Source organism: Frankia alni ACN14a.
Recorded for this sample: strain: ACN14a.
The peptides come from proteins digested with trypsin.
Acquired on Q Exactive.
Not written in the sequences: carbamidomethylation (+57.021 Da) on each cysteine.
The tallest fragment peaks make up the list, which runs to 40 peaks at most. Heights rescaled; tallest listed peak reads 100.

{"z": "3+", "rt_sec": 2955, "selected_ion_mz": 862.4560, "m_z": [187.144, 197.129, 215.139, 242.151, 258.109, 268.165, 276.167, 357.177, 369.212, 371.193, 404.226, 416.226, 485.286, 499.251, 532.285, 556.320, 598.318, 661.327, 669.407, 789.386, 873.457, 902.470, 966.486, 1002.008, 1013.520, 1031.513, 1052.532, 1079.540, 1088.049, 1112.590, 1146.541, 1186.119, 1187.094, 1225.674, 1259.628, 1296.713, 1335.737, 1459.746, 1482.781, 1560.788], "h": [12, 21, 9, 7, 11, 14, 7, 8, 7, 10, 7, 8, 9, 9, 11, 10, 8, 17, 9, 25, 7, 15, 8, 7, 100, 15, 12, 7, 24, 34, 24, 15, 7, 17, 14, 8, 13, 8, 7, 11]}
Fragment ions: 276.17 [y2 +TR]; 404.23 [y3 +Q]; 532.29 [y4 +Q]; 661.33 [y5 +E]; 789.39 [y6 +Q]; 902.47 [y7 +L]; 1031.51 [y8 +E]; 1146.54 [y9 +D]; 1259.63 [y10 +L]; 1459.75 [y12 +SL]; 1560.79 [y13 +T]; 873.46 [y15^2 +GK]; 966.49 [y17^2 +AD]; 1002.01 [y18^2 +A]; 1052.53 [y19^2 +T]; 1088.05 [y20^2 +A]; 1186.12 [y22^2 +PV]; 215.14 [b2 +IT]; 1079.54 [y20-NH3^2]; 197.13 [b2-H2O]; 598.32 [b13-H2O^2]; 187.14 [a2]; 242.15 [internal LQ]; 258.11 [internal QE]; 268.17 [internal PVA]; 369.21 [internal TPVA]; 371.19 [internal ELQ]; 499.25 [internal LQEQ]
Top hit: ITPVATAADGKTSLLDELQEQQTR, probability 0.99
Chemical formula: C109H185N31O41
Share of listed intensity explained: 60%
From protein: Glutathionylspermidine synthase pre-ATP-grasp-like domain-containing protein (FRAAL4660, Q0RGT4)
Organism: Frankia alni
Observed mass: 2584.346 Da